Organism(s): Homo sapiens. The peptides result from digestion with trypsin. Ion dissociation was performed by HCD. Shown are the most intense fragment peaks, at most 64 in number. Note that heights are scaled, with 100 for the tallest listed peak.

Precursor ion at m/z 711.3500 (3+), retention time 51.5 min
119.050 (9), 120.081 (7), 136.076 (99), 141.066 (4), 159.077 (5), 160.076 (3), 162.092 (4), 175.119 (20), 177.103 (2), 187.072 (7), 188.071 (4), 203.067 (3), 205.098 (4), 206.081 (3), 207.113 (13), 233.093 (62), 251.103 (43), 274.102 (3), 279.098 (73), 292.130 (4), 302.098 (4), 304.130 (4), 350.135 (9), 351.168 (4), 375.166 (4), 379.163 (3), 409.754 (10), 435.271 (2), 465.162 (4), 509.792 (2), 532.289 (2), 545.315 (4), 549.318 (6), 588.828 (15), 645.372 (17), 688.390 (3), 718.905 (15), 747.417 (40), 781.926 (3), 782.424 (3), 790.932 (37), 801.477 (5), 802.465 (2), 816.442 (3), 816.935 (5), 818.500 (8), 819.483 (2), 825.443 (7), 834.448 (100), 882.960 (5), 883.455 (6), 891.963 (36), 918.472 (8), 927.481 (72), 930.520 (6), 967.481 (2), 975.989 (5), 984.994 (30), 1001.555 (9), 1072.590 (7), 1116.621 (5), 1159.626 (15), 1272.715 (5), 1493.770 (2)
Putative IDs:
  YDADSSGFISAAELRNFLR, probability 99%
PTMs: none
Molecular formula: C94H142N26O31
Calculated monoisotopic mass: 2131.0334 Da
Precursor mass error: -2.5 ppm
Explained intensity: 86%
Backbone bonds with an ion: 15 of 18
From protein: Secretagogin (SCGN, O76038)
Observed mass: 2131.028 Da
Assignments: 120.08 (F immonium) | 136.08 (Y immonium) | 141.07 (internal SA-18) | 159.08 (internal SA) | 175.12 (y1) | 177.10 (internal GF-28) | 187.07 (internal DA) | 203.07 (internal DS) | 205.10 (internal GF) | 251.10 (a2) | 274.10 (internal ADS) | 279.10 (b2) | 292.13 (internal SGF) | 302.10 (internal DAD) | 350.14 (b3) | 379.16 (internal SSGF) | 409.75 (y6(2+)) | 435.27 (y3) | 465.16 (b4) | 509.79 (y8(2+)) | 532.29 (y4-17) | 545.32 (y9(2+)) | 549.32 (y4) | 588.83 (y10(2+)) | 645.37 (y11(2+)) | 688.39 (y5-17) | 718.91 (y12(2+)) | 747.42 (y13(2+)) | 781.93 (y14-18(2+)) | 782.42 (y14-17(2+)) | 790.93 (y14(2+)) | 801.48 (y6-17) | 818.50 (y6) | 825.44 (y15-18(2+)) | 834.45 (y15(2+)) | 882.96 (y16-18(2+)) | 883.46 (y16-17(2+)) | 891.96 (y16(2+)) | 918.47 (y17-18(2+)) | 927.48 (y17(2+)) | 930.52 (y7-17) | 975.99 (y18-18(2+)) | 984.99 (y18(2+)) | 1001.56 (y8-17) | 1072.59 (y9-17) | 1159.63 (y10-17) | 1272.72 (y11-17)